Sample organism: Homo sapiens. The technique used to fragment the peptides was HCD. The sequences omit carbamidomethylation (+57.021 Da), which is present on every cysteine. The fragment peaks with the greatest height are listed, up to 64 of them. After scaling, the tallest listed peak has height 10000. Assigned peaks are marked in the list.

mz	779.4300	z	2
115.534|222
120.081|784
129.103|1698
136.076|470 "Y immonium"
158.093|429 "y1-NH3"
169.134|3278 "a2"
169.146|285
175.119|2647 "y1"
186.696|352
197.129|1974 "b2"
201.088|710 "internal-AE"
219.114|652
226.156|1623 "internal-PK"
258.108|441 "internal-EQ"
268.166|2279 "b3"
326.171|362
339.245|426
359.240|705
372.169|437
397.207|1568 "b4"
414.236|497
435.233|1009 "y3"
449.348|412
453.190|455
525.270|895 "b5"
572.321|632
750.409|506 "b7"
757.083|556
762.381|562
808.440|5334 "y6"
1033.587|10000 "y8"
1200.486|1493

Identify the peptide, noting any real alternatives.
PVAEQPKPLYPYR - 99%